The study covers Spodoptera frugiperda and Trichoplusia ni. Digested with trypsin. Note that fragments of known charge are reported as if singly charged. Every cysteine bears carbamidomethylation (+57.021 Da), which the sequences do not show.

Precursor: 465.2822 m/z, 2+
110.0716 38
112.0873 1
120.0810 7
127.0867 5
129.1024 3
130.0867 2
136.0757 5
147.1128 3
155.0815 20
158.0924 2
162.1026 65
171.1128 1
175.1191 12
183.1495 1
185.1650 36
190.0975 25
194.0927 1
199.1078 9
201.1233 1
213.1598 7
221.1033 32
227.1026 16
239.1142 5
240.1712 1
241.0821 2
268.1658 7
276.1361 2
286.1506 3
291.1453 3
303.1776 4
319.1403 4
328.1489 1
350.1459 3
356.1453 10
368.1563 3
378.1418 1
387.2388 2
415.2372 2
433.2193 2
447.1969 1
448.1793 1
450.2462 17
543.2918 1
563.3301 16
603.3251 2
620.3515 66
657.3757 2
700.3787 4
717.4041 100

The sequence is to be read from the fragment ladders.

The neutral mass of the precursor (m/z 465.2822, 2+) is 928.550 Da.

y series, reading in from the C-terminus, initial value water plus a proton (19.018):
y1 175.1191: +156.1013 = R
y2 303.1776: +128.0585 = Q
y3 450.2462: +147.0686 = F
y4 563.3301: +113.0839 = L/I
y5 620.3515: +57.0214 = G
y6 717.4041: +97.0526 = P
Step from the last y ion to MH+: 212.15 = a gap that may be L/I + V (this step gives no order)

The steps fix {212.15}PGLFQR, where a mass stands for residues that they leave open. Leu and Ile weigh the same, so both are written L.

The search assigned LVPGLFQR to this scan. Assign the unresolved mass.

- LV: calculated 212.152, observed 212.15
The whole peptide comes to 928.549 Da, against 928.550 measured.

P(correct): 0.99
Explained peaks: 112.09 is R-NH3 immonium | 120.08 is F immonium | 127.09 is internal PG-CO | 155.08 is internal PG | 158.09 is y(1)-NH3 | 171.11 is internal GL | 175.12 is y(1) | 185.17 is a(2) | 213.16 is b(2) | 268.17 is internal PGL | 276.14 is internal FQ | 286.15 is y(2)-NH3 | 303.18 is y(2) | 415.24 is internal PGLF | 433.22 is y(3)-NH3 | 450.25 is y(3) | 543.29 is internal PGLFQ | 563.33 is y(4) | 603.33 is y(5)-NH3 | 620.35 is y(5) | 700.38 is y(6)-NH3 | 717.40 is y(6)